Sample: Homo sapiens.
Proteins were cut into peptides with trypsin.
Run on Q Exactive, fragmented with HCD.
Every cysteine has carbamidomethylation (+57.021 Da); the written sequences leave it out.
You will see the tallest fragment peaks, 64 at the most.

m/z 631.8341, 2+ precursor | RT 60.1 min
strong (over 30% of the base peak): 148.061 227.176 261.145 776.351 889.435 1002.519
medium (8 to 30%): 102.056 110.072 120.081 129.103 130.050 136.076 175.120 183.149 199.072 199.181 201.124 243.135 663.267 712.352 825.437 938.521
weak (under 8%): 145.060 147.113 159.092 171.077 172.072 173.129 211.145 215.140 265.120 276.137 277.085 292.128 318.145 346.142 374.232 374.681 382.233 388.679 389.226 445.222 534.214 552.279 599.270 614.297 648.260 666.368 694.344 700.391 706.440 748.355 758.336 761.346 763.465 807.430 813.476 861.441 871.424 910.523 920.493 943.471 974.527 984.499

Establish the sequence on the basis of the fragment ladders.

Precursor record: m/z 631.8341 | charge 2+ | neutral mass 1261.654 Da.

y ladder (C-terminus first), start = water + proton (19.018):
y1 148.061: +129.043 = E
y2 261.145: +113.084 = L/I
y3 374.232: +113.087 = L/I
Subtracting the last y ion from MH+: 888.43 = a gap, left open

b ions: N-terminus first, starting mass one proton (1.007):
b2 276.137: +275.130 = maybe F + Q, or K + M(+15.99); order not shown
b 663.267: +387.130 = a gap, left open
b 776.351: +113.084 = L/I
b 889.435: +113.084 = L/I
b 1002.519: +113.084 = L/I
Last b -> MH+ - H2O (whole peptide): 242.13 = maybe E + L/I, or K + N; order not shown

Combined: (275.130 Da)(387.130 Da)LLLLE. These steps give only the mass of each gap. Leu and Ile weigh the same, so both are written L.

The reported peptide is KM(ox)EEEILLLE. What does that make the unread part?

The gap of 275.130 is KM(ox), calculated 275.130.
The gap of 387.130 is EEE, calculated 387.128.
Calculated mass 1261.648 Da; observed 1261.654 Da.

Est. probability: 99%
Assigned peaks:
y1 +E	148.061
y2 +L	261.145
y3 +L	374.232
b2 +KM(ox)	276.137
b5 +EEE	663.267
b6 +I	776.351
b6²⁺	388.679
b7 +L	889.435
b7²⁺	445.222
b8 +L	1002.519
y1-H2O	130.050
y2-H2O	243.135
b5-CH4SO	599.270
b6-CH4SO	712.352
b6-H2O	758.336
b7-CH4SO	825.437
b7-H2O	871.424
b8-CH4SO	938.521
a6	748.355
a7	861.441
a8	974.527
internal IL-CO	199.181
internal IL	227.176
internal M(ox)E	277.085
imm(E)	102.056